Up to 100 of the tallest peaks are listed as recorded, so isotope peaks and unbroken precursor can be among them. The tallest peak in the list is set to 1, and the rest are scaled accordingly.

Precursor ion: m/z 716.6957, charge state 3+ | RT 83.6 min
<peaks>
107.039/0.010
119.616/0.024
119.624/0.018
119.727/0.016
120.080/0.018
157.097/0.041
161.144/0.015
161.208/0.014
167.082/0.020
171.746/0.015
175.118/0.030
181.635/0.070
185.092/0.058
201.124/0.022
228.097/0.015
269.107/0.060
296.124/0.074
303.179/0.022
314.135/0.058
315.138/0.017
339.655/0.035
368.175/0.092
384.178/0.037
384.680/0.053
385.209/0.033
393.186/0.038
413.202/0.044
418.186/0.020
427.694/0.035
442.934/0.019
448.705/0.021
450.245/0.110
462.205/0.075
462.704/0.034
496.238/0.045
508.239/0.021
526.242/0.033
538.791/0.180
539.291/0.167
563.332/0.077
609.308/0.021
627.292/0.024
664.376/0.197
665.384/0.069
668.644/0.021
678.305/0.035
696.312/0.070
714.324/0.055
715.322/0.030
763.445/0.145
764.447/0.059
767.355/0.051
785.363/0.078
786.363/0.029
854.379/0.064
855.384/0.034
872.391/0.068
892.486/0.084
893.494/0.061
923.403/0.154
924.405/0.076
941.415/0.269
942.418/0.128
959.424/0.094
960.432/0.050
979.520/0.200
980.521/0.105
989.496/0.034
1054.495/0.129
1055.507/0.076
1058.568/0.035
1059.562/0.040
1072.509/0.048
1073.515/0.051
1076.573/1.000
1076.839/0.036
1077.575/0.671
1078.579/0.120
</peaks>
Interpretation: MHVGTTSASSIPSEVTIFQR 99%
Precursor error: -1.3 ppm | Share of listed intensity explained: 86% | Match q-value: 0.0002 | Measured neutral mass: 2147.065 Da
Assigned peaks: 120.08 is Imm-F | 157.10 is internal-VG | 167.08 is internal-PS-H2O | 175.12 is y1 | 185.09 is internal-PS | 201.12 is internal-SI | 269.11 is b2 | 296.12 is internal-PSE-H2O | 303.18 is y2 | 314.14 is internal-PSE | 315.14 is internal-PSE isotope | 368.18 is b3 | 384.18 is b8-H2O++ | 385.21 is internal-SSIP | 393.19 is b8++ | 413.20 is internal-PSEV | 427.69 is b9-H2O++ | 450.25 is y3 | 508.24 is b5-H2O | 526.24 is b5 | 538.79 is y9++ | 539.29 is y9++ isotope | 563.33 is y4 | 627.29 is b6 | 664.38 is y5 | 665.38 is y5 isotope | 696.31 is b7-H2O | 714.32 is b7 | 715.32 is b7 isotope | 763.45 is y6 | 764.45 is y6 isotope | 767.36 is b8-H2O | 785.36 is b8 | 786.36 is b8 isotope | 854.38 is b9-H2O | 855.38 is b9-H2O isotope | 872.39 is b9 | 892.49 is y7 | 893.49 is y7 isotope | 941.42 is b10-H2O | 942.42 is b10-H2O isotope | 959.42 is b10 | 960.43 is b10 isotope | 979.52 is y8 | 980.52 is y8 isotope | 1054.50 is b11-H2O | 1055.51 is b11-H2O isotope | 1058.57 is y9-H2O | 1059.56 is y9-H2O isotope | 1072.51 is b11 | 1073.52 is b11 isotope | 1076.57 is y9 | 1077.58 is y9 isotope | 1078.58 is y9 2nd isotope

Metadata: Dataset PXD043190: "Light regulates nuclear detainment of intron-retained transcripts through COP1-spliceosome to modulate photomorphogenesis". Source species: Arabidopsis thaliana. The sample: genotype: DCS3 overexpression (HA tag); treatment: immunoprecipitation bait DCS3 (HA tag). Peptides were generated by digestion with trypsin. The instrument was Orbitrap Fusion, and the fragmentation method was HCD.